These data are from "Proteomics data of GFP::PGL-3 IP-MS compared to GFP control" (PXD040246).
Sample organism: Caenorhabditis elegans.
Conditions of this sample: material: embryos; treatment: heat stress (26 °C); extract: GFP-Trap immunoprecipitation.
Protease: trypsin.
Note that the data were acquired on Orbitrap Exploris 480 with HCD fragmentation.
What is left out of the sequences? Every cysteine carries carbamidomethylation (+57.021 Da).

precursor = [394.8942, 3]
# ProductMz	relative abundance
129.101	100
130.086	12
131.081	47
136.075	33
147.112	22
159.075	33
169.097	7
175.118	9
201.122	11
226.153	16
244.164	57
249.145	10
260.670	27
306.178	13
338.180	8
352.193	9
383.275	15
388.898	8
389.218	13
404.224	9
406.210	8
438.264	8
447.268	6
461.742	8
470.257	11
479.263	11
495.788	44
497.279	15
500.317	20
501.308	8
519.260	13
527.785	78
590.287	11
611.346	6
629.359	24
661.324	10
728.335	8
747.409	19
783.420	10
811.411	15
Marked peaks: 147.112 -> y1 +K; 244.164 -> y2 +P; 479.263 -> y8++; 527.785 -> y9++ +P; 352.193 -> y9+++; 226.153 -> b2 +KP; 470.257 -> b8++; 129.101 -> y1-H2O; 130.086 -> y1-NH3; 495.788 -> y9-CH4SO++; 461.742 -> b8-NH3++; 389.218 -> precursor-NH3+++
Peptide: KPALRPM(+15.99)EPK
Estimated confidence: fairly confident, 90%
Elemental formula: C52H91N15O14S | Monoisotopic mass: 1181.6591 Da | Intensity explained: 48% | Bonds covered: 4 of 9 | Protein match: Protein HIRA (hira-1, Q09589) | Location: 568-577 | Organism: Caenorhabditis elegans | Stretches of unproven order: A3-E8